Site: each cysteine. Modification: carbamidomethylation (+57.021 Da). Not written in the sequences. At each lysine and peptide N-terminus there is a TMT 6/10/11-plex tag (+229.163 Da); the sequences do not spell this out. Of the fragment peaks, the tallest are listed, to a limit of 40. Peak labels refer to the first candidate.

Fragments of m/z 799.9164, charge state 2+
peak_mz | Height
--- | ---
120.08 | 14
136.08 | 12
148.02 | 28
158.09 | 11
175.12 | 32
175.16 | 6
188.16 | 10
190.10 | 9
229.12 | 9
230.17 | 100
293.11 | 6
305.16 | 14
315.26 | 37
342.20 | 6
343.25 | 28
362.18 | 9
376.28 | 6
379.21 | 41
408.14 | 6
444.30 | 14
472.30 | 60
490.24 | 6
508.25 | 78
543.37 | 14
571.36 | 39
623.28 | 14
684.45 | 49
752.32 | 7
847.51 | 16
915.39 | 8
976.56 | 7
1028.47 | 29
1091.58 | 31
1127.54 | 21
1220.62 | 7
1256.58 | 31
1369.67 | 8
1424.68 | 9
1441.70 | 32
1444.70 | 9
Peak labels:
120.08: F immonium
136.08: Y immonium
158.09: y1-17
175.12: y1
229.12: internal EV
230.17: intact tag
293.11: internal YE
305.16: y2-17
315.26: a1
342.20: internal EVL
343.25: b1
362.18: y3-17
379.21: y3
408.14: internal YED
444.30: a2
472.30: b2
490.24: y4-18
508.25: y4
543.37: a3
571.36: b3
623.28: y5
684.45: b4
752.32: y6
847.51: b5
915.39: y7
976.56: b6
1028.47: y8
1091.58: b7
1127.54: y9
1220.62: b8
1256.58: y10
Putative IDs:
#1 IEVLYEDEGFR	secure, 99%
Modifications: only the fixed ones; Theoretical neutral mass: 1597.8191 Da; Mass error: -0.5 ppm; Matched intensity: 87%; Bonds covered: 9 of 10; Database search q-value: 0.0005; Protein match: 26S proteasome non-ATPase regulatory subunit 1 (Psmd1, Q3TXS7); Observed mass: 1597.818 Da

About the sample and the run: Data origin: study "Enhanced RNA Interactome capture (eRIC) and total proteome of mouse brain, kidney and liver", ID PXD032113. Origin (species): Mus musculus. Protease for the digest: trypsin. Which instrument? Orbitrap Fusion Lumos.